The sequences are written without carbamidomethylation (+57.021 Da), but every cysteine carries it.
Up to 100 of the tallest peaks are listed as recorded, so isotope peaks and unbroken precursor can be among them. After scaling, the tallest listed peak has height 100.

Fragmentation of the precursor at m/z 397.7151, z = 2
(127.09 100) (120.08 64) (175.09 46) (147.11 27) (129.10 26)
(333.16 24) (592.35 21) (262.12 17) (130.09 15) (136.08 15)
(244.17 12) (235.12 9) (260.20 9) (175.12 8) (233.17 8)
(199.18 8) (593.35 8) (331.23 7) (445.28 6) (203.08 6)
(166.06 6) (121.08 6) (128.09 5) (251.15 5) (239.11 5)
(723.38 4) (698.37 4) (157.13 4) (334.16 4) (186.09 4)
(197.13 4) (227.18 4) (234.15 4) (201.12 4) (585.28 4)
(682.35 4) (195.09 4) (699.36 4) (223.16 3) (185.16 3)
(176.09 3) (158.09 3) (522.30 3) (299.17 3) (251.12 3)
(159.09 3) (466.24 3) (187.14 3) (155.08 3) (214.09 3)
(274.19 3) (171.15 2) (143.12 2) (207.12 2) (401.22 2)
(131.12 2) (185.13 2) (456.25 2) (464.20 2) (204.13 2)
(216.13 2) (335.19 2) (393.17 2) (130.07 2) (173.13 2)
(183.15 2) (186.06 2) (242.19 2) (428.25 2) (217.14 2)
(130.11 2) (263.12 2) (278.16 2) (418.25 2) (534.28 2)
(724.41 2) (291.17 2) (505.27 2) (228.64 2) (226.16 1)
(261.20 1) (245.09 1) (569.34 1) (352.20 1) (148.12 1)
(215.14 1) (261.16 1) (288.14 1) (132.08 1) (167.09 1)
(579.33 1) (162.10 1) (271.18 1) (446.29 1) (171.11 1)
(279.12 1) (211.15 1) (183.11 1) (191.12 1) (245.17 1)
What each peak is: 147.11 is y1 +K, 260.20 is y2 +L, 331.23 is y3 +A, 445.28 is y4 +N, 592.35 is y5 +F, 723.38 is y6 +M, 203.08 is b2 +AM, 464.20 is b4 +FN, 129.10 is y1-18, 130.09 is y1-17, 242.19 is y2-18, 428.25 is y4-17, 175.09 is a2, 299.17 is NAL internal, 333.16 is FNA internal, 120.08 is imm(F), 121.08 is imm(F)+i, 130.11 is y1-18+i, 148.12 is y1+i, 176.09 is a2+i, 261.20 is y2+i, 334.16 is FNA internal+i, 593.35 is y5+i
Top hit: AMFNALK
Reliability: 99%
Modified residues: none | Theoretical neutral mass: 793.4156 Da | Matched intensity: 46% | Cleavages seen: 6 of 6 | Protein match: ATP synthase subunit d, mitochondrial (ATP5H, E1C658) | Protein positions: 26-32

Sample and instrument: The sample analysed here came from Gallus gallus. Recorded for this sample: material: enrichment culture cell pellet from caecal digesta; treatment: 13C-labelled myo-inositol, 1 mM; dose: 1 mM; time: 8 hour incubation; medium: anaerobic minimal medium, 39 °C. Proteins were cut into peptides with trypsin. Instrument: Q Exactive HF, HCD.